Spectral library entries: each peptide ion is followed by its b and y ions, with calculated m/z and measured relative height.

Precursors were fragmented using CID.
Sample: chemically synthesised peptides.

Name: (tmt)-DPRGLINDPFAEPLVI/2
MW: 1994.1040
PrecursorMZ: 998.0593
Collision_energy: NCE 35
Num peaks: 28
344.254 40 y3
345.197 539 b1
441.307 160 y4
442.250 30 b2
555.809 260 b8^2+
570.350 30 y5
598.351 20 b3
641.387 80 y6
655.372 80 b4
677.869 30 b10^2+
713.388 90 b11^2+
768.457 80 b5
777.438 40 y14^2+
777.909 460 b12^2+
825.964 40 y15^2+
826.436 160 b13^2+
881.541 40 b6
882.978 589 b14^2+
885.508 689 y8
932.512 420 b15^2+
1110.610 999 b8
1354.732 40 b10
1397.767 10 y13
1425.769 60 b11
1554.811 180 b12
1650.921 789 y15
1651.864 549 b13
1764.948 10 b14

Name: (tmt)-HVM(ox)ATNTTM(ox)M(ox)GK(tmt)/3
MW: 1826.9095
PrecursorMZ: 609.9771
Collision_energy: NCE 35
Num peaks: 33
290.670 104 y3^2+
307.170 30 b3^2+
342.689 60 b4^2+
364.188 820 y4^2+
367.229 60 b1
376.276 239 y1
393.212 75 b5^2+
414.711 567 y5^2+
433.297 999 y2
450.234 239 b6^2+
465.235 418 y6^2+
466.298 104 b2
500.758 239 b7^2+
522.257 209 y7^2+
551.282 164 b8^2+
572.781 89 y8^2+
580.333 924 y3
613.333 15 b3
624.799 283 b9^2+
681.817 45 y10^2+
684.370 89 b4
698.317 701 b10^2+
726.828 134 b11^2+
727.368 790 y4
731.351 30 y11^2+
785.418 313 b5
828.416 224 y5
899.461 358 b6
929.463 60 y6
1000.508 194 b7
1043.506 45 y7
1101.556 253 b8
1248.591 30 b9

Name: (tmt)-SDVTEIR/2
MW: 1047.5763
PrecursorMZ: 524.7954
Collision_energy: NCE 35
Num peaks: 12
175.119 210 y1
288.203 779 y2
317.202 60 b1
417.246 40 y3
432.229 529 b2
518.293 370 y4
531.298 70 b3
617.362 390 y5
632.345 150 b4
732.389 40 y6
761.388 999 b5
874.472 280 b6

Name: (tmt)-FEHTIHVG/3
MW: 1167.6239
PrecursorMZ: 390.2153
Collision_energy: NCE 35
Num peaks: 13
175.108 350 y2
263.653 25 y5^2+
312.167 75 y3
322.174 400 b3^2+
332.182 599 y6^2+
372.698 325 b4^2+
377.239 50 b1
425.251 100 y4
429.240 50 b5^2+
497.769 999 b6^2+
506.281 300 b2
526.298 300 y5
857.472 100 b5

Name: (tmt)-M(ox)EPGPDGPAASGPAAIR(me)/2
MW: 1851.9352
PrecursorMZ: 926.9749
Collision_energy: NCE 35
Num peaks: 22
377.206 20 b1
414.240 40 y9^2+
506.248 110 b2
541.346 10 y5
598.367 40 y6
660.322 20 b4
674.354 70 y15^2+
685.399 40 y7
738.876 10 y16^2+
756.436 30 y8
757.375 10 b5
872.402 509 b6
981.548 999 y11
1097.513 20 b9
1168.551 30 b10
1193.627 30 y13
1250.649 10 y14
1255.583 10 b11
1312.604 10 b12
1347.702 330 y15
1476.744 30 y16
1664.815 30 b16

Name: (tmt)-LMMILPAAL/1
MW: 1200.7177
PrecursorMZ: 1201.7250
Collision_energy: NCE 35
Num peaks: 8
474.295 80 b2
605.335 220 b3
718.419 470 b4
831.503 999 b5
859.478 10 y8
928.556 20 b6
999.593 120 b7
1070.630 340 b8

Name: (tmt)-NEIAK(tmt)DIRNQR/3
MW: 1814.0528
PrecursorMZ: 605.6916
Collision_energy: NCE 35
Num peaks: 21
175.119 10 y1
303.178 20 y2
344.213 739 b1
401.220 20 y6^2+
417.220 50 y3
473.256 90 b2
507.821 40 b5^2+
565.335 999 b6^2+
573.322 200 y4
579.849 80 y7^2+
586.340 180 b3
621.877 10 b7^2+
657.377 20 b4
671.909 100 y9^2+
686.406 160 y5
699.927 20 b8^2+
736.431 50 y10^2+
756.949 20 b9^2+
801.433 20 y6
820.978 150 b10^2+
1129.662 250 b6

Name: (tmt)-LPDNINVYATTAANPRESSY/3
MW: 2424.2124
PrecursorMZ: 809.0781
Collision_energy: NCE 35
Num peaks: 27
343.254 57 b1
485.188 29 y4
548.257 29 y10^2+
598.781 29 y11^2+
641.289 143 y5
669.377 86 b4
715.831 57 y13^2+
738.342 999 y6
765.365 143 y14^2+
782.461 314 b5
822.387 29 y15^2+
852.385 742 y7
878.929 29 y16^2+
896.504 114 b6
923.422 714 y8
971.023 257 b16^2+
994.459 285 y9
995.572 457 b7
1035.545 143 b17^2+
1041.990 57 y19^2+
1079.061 143 b18^2+
1095.506 86 y10
1122.577 143 b19^2+
1158.636 86 b8
1196.554 57 y11
1229.673 86 b9
1330.720 29 b10

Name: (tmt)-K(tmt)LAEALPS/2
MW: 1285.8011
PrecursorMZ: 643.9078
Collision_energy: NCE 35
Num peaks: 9
203.103 40 y2
450.800 110 b4^2+
486.318 450 b5^2+
542.860 999 b6^2+
587.304 30 y6
591.387 40 b7^2+
900.592 10 b4
971.629 40 b5
1084.713 140 b6

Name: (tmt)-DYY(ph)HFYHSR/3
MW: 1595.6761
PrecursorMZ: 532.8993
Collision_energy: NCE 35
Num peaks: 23
175.119 70 y1
200.109 20 y3^2+
262.151 140 y2
281.640 20 y4^2+
345.197 140 b1
355.174 150 y5^2+
399.210 390 y3
423.704 190 y6^2+
444.678 999 b4^2+
508.260 170 b2
518.212 679 b5^2+
545.219 60 y7^2+
562.273 919 y4
599.744 210 b6^2+
626.750 210 y8^2+
668.273 140 b7^2+
709.342 599 y5
711.789 160 b8^2+
751.290 210 b3
846.401 40 y6
888.349 200 b4
1035.417 20 b5
1198.481 20 b6

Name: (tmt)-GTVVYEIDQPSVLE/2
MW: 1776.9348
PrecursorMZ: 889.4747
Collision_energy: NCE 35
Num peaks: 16
261.145 20 y2
487.308 30 b3
544.298 509 y5
586.376 90 b4
672.356 30 y6
749.440 80 b5
787.383 90 y7
878.482 80 b6
900.467 10 y8
991.566 220 b7
1029.510 30 y9
1106.593 80 b8
1192.573 40 y10
1234.652 999 b9
1418.736 20 b11
1517.805 90 b12

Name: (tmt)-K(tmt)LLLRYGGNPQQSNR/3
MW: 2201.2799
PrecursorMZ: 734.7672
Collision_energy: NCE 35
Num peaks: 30
294.218 54 b1^2+
350.760 54 b2^2+
365.186 27 y6^2+
376.194 54 y3
407.302 189 b3^2+
463.844 135 b4^2+
504.252 54 y4
541.894 216 b5^2+
560.760 27 y10^2+
587.428 162 b1
623.426 54 b6^2+
632.311 216 y5
638.811 81 y11^2+
651.937 81 b7^2+
680.447 135 b8^2+
695.353 162 y12^2+
700.512 108 b2
737.469 81 b9^2+
751.895 108 y13^2+
785.995 81 b10^2+
808.437 108 y14^2+
813.596 54 b3
843.407 54 y7
850.025 216 b11^2+
900.428 216 y8
914.054 324 b12^2+
926.680 81 b4
957.450 189 y9
1014.591 999 b14^2+
1120.513 216 y10

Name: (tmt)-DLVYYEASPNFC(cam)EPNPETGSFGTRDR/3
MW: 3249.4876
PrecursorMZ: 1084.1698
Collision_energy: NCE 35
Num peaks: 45
345.197 230 b1
376.196 30 y6^2+
446.247 20 y3
448.223 30 y8^2+
458.281 320 b2
498.746 210 y9^2+
557.350 509 b3
563.268 10 y10^2+
604.316 20 y5
611.794 120 y11^2+
668.816 20 y12^2+
717.342 599 y13^2+
720.413 470 b4
751.385 20 y6
781.863 30 y14^2+
838.417 20 y7
861.879 60 y15^2+
883.476 350 b5
895.438 30 y8
935.413 130 y16^2+
992.434 40 y17^2+
996.486 60 y9
1012.519 719 b6
1040.961 190 y18^2+
1083.556 110 b7
1084.477 180 y19^2+
1119.995 490 y20^2+
1125.528 10 y10
1170.588 599 b8
1184.517 190 y21^2+
1222.581 40 y11
1266.048 410 y22^2+
1267.641 40 b9
1336.624 10 y12
1347.580 999 y23^2+
1381.684 80 b10
1397.114 450 y24^2+
1433.677 90 y13
1453.656 569 y25^2+
1481.182 50 b24^2+
1528.752 80 b11
1538.695 689 b25^2+
1562.719 20 y14
1688.783 40 b12
1817.825 210 b13

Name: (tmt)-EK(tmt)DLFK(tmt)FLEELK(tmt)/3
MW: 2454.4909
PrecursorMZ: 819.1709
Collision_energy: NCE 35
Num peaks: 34
358.739 20 b2^2+
359.213 70 b1
376.276 539 y1
416.252 260 b3^2+
430.768 20 y5^2+
472.794 50 b4^2+
489.360 480 y2
504.302 20 y6^2+
546.329 70 b5^2+
618.402 549 y3
682.931 250 y7^2+
716.471 120 b2
724.958 739 b6^2+
747.445 579 y4
756.466 170 y8^2+
798.492 90 b7^2+
813.008 579 y9^2+
831.498 999 b3
855.034 490 b8^2+
860.529 350 y5
870.521 140 y10^2+
919.555 579 b9^2+
944.582 60 b4
984.076 480 b10^2+
1007.597 440 y6
1040.619 60 b11^2+
1049.150 20 y11^2+
1091.650 100 b5
1364.855 50 y7
1448.908 20 b6
1511.924 30 y8
1595.976 10 b7
1625.008 80 y9
1709.061 10 b8